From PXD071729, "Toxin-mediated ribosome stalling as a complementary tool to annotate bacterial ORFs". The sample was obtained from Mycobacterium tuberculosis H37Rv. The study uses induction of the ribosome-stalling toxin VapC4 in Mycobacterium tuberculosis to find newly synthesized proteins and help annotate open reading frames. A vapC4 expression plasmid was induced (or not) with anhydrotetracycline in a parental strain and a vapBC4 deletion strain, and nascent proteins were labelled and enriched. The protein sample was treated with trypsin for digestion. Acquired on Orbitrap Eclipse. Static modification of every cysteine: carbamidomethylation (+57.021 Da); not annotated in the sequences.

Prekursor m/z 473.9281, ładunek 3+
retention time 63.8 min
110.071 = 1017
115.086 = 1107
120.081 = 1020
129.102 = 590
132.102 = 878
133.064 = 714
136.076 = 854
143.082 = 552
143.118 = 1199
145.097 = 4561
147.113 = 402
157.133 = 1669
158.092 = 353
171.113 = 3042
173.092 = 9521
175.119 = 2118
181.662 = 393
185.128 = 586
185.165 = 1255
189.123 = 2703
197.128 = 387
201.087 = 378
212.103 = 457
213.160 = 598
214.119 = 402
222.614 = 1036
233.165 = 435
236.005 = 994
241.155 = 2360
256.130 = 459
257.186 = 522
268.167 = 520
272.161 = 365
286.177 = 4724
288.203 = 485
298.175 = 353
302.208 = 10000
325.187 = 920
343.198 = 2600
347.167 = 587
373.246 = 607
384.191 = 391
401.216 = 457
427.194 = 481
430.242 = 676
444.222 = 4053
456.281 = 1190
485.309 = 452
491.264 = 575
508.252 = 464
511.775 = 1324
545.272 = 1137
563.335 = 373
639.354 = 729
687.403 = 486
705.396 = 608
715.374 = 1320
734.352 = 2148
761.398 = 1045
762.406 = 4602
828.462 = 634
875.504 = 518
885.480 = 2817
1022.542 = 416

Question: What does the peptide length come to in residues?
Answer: The peptide has 15 residues.

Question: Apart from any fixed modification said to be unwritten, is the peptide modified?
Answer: None.

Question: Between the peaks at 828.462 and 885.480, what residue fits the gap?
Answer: The difference is 57.018, which corresponds to glycine (G), residue mass 57.021.

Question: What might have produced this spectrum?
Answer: AAAALHGLGITPGDR
Estimated confidence: 99%

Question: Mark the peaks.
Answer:
  444.222 y4
  885.480 y9
  175.119 y1
  511.775 y10²⁺
  715.374 y7
  545.272 y5
  115.086 a2
  222.614 y4²⁺
  110.071 Imm-H
  639.354 y13²⁺
  828.462 y8
  705.396 b8
  347.167 y3
  143.082 b2
  875.504 b10
  687.403 b8-H2O
  427.194 y4-NH3
  256.130 int TPG
  1022.542 y10
  214.119 b3
  272.161 int GIT
  158.092 y1-NH3